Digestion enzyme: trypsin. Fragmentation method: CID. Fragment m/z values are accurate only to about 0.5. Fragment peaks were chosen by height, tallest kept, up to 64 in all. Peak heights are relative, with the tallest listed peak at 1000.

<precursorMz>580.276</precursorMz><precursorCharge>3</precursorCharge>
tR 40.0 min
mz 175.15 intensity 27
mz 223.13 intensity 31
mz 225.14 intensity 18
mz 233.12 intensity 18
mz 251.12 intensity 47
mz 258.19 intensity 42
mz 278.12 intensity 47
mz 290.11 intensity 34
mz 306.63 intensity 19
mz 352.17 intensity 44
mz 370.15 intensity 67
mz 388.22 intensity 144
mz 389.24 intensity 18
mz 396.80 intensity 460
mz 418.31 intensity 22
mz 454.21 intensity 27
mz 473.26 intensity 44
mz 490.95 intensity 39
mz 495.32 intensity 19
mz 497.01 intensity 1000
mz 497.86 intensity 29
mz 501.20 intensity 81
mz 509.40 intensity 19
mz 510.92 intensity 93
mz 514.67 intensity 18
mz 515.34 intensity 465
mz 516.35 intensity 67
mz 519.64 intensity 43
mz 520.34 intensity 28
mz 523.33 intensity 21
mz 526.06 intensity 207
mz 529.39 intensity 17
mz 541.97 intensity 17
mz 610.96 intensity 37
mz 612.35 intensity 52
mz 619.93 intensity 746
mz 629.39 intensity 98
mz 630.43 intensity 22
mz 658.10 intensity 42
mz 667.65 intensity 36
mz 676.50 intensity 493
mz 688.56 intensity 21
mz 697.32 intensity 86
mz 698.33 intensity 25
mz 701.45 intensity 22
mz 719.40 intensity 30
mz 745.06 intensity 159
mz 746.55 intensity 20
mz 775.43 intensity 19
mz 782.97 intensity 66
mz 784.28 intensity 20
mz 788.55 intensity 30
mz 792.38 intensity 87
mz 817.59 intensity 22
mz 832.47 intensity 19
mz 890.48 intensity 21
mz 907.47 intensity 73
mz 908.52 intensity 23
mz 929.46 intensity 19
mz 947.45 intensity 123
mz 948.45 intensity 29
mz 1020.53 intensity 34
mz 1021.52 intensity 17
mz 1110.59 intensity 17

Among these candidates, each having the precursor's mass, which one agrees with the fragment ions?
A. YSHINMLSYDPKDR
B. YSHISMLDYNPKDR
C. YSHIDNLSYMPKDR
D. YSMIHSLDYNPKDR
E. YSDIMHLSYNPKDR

YSHISMLDYNPKDR, listed as B. Tally of matched b and y ions: 19 for A, 25 for B, 14 for C, 22 for D and 17 for E.

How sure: secure, 99%
Assignments:
- 175.15: y1
- 223.13: a2
- 251.12: b2
- 258.19: y4²⁺
- 290.11: y2
- 370.15: b3-H2O
- 388.22: b3
- 389.24: b3 iso1
- 396.80: y6²⁺
- 418.31: y3
- 454.21: y7²⁺
- 473.26: a4
- 497.01: y12³⁺
- 501.20: b4
- 510.92: y8²⁺
- 515.34: y4
- 516.35: y4 iso1
- 526.06: y13³⁺
- 612.35: y5-NH3
- 619.93: y10²⁺
- 629.39: y5
- 630.43: y5 iso1
- 676.50: y11²⁺
- 719.40: b6
- 745.06: y12²⁺
- 782.97: b13²⁺
- 788.55: y13²⁺
- 792.38: y6
- 832.47: b7
- 907.47: y7
- 908.52: y7 iso1
- 947.45: b8
- 948.45: b8 iso1
- 1020.53: y8
- 1021.52: y8 iso1
- 1110.59: b9